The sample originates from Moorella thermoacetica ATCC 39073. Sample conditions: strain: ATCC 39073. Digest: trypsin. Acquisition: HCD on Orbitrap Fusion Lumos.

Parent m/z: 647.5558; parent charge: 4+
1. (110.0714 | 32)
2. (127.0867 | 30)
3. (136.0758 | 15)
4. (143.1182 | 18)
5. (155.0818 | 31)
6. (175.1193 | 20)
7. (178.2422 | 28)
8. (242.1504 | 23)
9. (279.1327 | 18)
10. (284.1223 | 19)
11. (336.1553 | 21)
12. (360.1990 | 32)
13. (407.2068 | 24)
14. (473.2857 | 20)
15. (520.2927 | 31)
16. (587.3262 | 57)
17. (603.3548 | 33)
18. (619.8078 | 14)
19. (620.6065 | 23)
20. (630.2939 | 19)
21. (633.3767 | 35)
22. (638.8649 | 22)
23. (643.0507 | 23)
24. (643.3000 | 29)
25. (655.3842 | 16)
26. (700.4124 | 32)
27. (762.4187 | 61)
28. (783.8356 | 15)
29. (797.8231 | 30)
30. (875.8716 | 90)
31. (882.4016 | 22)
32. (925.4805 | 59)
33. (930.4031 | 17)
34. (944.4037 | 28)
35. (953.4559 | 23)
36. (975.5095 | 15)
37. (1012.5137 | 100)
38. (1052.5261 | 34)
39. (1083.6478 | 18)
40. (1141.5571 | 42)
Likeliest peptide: ASGEAVGLPAGQMGNSEVGHLNIGAGR with a calcium ion in place of two protons (+37.947 Da); the site is not settled [weak, 40%]; alternatively anything else [weak, 60%]
Precursor neutral mass: 2586.194 Da
Ions assigned:
- y1 +R, 175.12
- y4 +GAG, 360.20
- y5 +I, 473.29
- y6 +N, 587.33
- y7 +L, 700.41
- b20^2, 944.40
- precursor-18^4, 643.05
- precursor-17^4, 643.30
- internal-IGA, 242.15
- H immonium, 110.07